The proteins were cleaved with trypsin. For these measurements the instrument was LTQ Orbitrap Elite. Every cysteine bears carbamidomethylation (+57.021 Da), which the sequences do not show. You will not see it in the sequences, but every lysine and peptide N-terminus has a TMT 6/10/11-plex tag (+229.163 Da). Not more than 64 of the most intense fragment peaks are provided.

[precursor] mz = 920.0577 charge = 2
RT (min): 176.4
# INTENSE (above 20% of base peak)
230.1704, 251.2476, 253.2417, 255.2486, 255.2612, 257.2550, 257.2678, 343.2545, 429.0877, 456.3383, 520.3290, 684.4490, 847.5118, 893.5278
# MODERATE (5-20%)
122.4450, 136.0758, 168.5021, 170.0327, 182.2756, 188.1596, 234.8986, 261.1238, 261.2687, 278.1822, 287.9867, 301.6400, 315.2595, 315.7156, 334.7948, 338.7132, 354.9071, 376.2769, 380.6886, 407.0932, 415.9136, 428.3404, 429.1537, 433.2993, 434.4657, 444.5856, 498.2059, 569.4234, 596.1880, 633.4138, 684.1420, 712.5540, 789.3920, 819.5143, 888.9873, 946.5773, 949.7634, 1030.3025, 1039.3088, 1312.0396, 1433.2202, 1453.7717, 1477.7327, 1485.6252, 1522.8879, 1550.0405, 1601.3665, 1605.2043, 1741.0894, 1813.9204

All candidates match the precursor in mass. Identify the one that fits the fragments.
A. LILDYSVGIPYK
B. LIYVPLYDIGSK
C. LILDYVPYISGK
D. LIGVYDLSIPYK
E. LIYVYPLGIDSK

(C)

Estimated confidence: very strong, 99%
Interpreted peaks: 376.2769: y1+ | 433.2993: y2+ | 520.3290: y3+ | 633.4138: y4+ | 893.5278: y6+ | 343.2545: b1+ | 456.3383: b2+ | 569.4234: b3+ | 684.4490: b4+ | 847.5118: b5+ | 946.5773: b6+ | 315.2595: a1+ | 428.3404: a2+ | 819.5143: a5+ | 136.0758: imm(Y) | 230.1704: cleaved tag